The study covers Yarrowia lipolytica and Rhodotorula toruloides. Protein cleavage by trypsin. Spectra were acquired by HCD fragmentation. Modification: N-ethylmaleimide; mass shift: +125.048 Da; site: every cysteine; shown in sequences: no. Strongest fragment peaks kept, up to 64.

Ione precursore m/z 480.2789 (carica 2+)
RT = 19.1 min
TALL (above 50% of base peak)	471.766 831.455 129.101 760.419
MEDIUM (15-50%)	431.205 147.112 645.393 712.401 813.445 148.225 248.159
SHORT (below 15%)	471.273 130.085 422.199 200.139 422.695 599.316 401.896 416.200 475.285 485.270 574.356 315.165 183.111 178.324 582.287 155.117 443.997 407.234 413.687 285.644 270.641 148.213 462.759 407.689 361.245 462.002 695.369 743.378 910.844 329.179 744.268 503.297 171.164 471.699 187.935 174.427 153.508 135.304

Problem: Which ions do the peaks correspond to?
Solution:
* 147.112 = y1
* 248.159 = y2
* 361.245 = y3
* 475.285 = y4
* 574.356 = y5
* 645.393 = y6
* 760.419 = y7
* 831.455 = y8
* 200.139 = b2
* 315.165 = b3
* 485.270 = b5
* 599.316 = b6
* 712.401 = b7
* 813.445 = b8
* 129.101 = y1-H2O
* 130.085 = y1-NH3
* 183.111 = b2-NH3
* 582.287 = b6-NH3
* 695.369 = b7-NH3
* 471.273 = parent-H2O++
* 471.766 = parent-NH3++
* 329.179 = internal NLT

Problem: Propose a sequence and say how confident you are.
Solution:
  KADAVNLTK - 0.99

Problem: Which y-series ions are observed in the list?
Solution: y1, y2, y3, y4, y5, y6, y7 and y8.